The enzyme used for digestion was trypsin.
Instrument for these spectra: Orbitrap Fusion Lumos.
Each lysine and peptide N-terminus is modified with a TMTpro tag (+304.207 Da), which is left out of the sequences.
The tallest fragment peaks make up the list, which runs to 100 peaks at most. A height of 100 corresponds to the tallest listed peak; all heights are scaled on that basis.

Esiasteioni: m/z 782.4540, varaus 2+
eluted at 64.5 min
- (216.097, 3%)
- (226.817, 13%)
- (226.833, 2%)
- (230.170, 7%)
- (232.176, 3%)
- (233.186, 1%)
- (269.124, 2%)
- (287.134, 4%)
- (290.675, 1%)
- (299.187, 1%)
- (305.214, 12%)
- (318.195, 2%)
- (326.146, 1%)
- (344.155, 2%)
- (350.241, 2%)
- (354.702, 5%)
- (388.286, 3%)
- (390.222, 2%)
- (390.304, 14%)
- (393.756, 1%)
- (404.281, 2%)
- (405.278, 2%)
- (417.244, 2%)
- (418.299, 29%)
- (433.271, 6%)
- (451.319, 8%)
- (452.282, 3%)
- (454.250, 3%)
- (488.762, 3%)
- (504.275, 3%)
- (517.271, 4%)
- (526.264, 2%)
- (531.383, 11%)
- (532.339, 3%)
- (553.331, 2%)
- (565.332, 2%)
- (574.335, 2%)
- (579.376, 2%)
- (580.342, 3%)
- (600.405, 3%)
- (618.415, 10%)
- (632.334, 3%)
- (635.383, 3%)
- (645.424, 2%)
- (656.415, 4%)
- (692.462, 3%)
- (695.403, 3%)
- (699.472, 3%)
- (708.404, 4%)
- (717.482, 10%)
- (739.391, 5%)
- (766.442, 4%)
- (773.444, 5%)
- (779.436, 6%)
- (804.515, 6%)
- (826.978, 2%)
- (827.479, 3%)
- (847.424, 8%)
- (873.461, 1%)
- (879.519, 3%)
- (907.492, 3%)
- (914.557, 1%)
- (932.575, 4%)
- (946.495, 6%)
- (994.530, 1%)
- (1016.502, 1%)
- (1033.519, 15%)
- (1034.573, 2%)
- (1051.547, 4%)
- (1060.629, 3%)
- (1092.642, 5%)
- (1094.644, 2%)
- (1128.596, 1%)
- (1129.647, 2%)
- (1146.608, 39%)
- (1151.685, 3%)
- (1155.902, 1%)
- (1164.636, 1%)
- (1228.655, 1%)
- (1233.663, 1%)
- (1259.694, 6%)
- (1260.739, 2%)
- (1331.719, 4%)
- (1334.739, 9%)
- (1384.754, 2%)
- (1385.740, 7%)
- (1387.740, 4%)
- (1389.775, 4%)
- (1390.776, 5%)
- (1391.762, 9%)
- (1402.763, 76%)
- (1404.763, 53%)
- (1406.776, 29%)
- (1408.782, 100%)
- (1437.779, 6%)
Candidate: ILSVSQQSLER, probability 99%
Mods: only the fixed ones; Molecular formula: C61[13C]7H119N17[15N]2O22; Theoretical neutral mass: 1562.8953 Da; Bonds covered: 10 of 10; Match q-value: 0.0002; Residues the ladder does not order: none
Interpreted peaks: 287.134 (y(2)-17), 305.214 (intact tag), 326.146 (int(SQQ-18)), 344.155 (int(SQQ)), 390.304 (a(1)), 417.244 (y(3)), 418.299 (b(1)), 504.275 (y(4)), 517.271 (y(9)^2), 531.383 (b(2)), 600.405 (b(3)-18), 618.415 (b(3)), 632.334 (y(5)), 699.472 (b(4)-18), 717.482 (b(4)), 773.444 (parent-18^2), 804.515 (b(5)), 847.424 (y(7)), 914.557 (b(6)-18), 932.575 (b(6)), 946.495 (y(8)), 1016.502 (y(9)-17), 1033.519 (y(9)), 1060.629 (b(7)), 1128.596 (y(10)-18), 1129.647 (b(8)-18), 1146.608 (y(10)), 1260.739 (b(9)), 1389.775 (b(10)), 1390.776 (b(10) isotope)